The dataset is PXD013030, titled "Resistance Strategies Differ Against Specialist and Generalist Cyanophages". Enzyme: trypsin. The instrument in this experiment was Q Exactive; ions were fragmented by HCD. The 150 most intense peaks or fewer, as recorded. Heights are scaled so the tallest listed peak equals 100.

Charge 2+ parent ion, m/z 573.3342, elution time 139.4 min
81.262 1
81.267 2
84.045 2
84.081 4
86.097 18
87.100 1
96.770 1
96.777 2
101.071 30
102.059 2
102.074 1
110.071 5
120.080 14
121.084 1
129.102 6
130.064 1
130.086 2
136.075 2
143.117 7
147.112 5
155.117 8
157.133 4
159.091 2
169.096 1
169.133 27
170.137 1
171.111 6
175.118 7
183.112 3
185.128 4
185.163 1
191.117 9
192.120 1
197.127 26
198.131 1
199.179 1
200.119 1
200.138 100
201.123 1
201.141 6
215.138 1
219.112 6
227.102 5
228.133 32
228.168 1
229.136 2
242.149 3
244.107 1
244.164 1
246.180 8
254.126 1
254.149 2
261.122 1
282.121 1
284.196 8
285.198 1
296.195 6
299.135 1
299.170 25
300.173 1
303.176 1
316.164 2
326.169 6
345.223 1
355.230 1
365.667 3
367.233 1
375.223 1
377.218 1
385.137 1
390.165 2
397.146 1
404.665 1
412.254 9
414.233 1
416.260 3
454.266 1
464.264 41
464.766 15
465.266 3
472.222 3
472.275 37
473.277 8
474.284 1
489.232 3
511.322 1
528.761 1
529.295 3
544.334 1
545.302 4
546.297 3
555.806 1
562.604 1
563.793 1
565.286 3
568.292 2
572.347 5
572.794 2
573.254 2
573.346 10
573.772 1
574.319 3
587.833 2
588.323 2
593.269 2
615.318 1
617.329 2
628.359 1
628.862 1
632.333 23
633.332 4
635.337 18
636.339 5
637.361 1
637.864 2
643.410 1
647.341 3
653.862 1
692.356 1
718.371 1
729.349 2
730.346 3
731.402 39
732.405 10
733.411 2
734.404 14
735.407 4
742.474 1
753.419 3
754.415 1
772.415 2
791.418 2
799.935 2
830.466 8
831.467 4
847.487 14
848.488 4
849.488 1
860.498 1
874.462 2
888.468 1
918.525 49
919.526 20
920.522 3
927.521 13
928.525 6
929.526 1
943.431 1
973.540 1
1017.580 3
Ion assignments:
- 200.138: a2
- 918.525: y8
- 472.275: y4
- 228.133: b2
- 101.071: a1
- 299.170: b3
- 919.526: y8+i
- 86.097: Imm-L/I
- 635.337: y5
- 847.487: y7
- 734.404: y6
- 412.254: b4
- 830.466: y7-NH3
- 284.196: int(VAL)
- 246.180: y2
- 473.277: y4+i
- 143.117: int(VA-CO)
- 326.169: int(PEV)
- 171.111: int(VA)
- 201.141: a2+i
- 129.102: y1-H2O
- 147.112: y1
- 636.339: y5+i
- 227.102: int(PE)
- 185.128: int(AL)
- 848.488: y7+i
- 831.467: y7-NH3+i
- 735.407: y6+i
- 84.081: Imm-K-NH3
- 157.133: int(AL-CO)
- 489.232: int(VYPE)
- 920.522: y8+2i
- 753.419: b7-H2O
- 617.329: y5-H2O
- 136.075: Imm-Y
- 229.136: b2+i
- 390.165: int(YPE)
- 130.086: y1-NH3
- 84.045: Imm-E-H2O
- 454.266: y4-H2O
- 300.173: b3+i
- 511.322: b5
- 285.198: int(VAL)+i
- 261.122: int(YP)
- 375.223: y3
- 849.488: y7+2i
- 102.074: a1+i
- 474.284: y4+2i
- 228.168: y2-H2O
- 87.100: Imm-L/I+i
- 754.415: b7-H2O+i
Peptide call: (+57.02)-AVALVYPEVK - 70%